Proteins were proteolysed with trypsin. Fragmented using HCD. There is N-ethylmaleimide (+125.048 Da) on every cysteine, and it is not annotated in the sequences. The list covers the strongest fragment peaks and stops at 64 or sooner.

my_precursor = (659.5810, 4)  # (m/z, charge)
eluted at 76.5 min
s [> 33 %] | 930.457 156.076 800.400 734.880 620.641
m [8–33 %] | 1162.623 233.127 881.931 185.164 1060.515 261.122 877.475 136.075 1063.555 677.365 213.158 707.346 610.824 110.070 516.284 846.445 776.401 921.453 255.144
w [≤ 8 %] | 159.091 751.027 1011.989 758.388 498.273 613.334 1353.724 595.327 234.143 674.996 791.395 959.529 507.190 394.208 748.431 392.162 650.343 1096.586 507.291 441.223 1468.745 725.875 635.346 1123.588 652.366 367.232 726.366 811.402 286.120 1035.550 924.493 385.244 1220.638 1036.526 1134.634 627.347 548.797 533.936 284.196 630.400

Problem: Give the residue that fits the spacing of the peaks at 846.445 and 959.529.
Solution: The two peaks differ by 113.084; this matches leucine or isoleucine (L/I), residue mass 113.084.

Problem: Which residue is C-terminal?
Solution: K = lysine.

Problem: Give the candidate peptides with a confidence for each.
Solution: VLATMPYPYMN(deam)GSLHLGHGFTISK (confidence 99%)

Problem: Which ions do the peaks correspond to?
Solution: 930.46 -> y17++; 800.40 -> y15++; 734.88 -> y14++; 620.64 -> y17+++; 233.13 -> PY-CO internal; 881.93 -> y16++; 185.16 -> a2+; 1060.52 -> y19++; 261.12 -> PY internal; 136.08 -> imm(Y); 677.37 -> y13++; 213.16 -> b2+; 707.35 -> y19+++; 110.07 -> imm(H); 516.28 -> b5+; 846.45 -> y8+; 776.40 -> b7+; 921.45 -> y17-H2O++; 751.03 -> y20+++; 1011.99 -> y18++; 758.39 -> b7-H2O+; 498.27 -> b5-H2O+; 613.33 -> b6+; 1353.72 -> y13+; 595.33 -> b6-H2O+; 234.14 -> y2+; 675.00 -> y18+++; 791.40 -> y15-H2O++; 959.53 -> y9+; 507.19 -> PYMN(deam) internal; 392.16 -> MPY internal; 1096.59 -> y10+; 1468.75 -> y14+; 725.88 -> y14-H2O++; 652.37 -> y6+; 367.23 -> b4-H2O+; 726.37 -> y14-NH3++; 385.24 -> b4+; 548.80 -> y10++; 533.94 -> y15+++; 284.20 -> b3+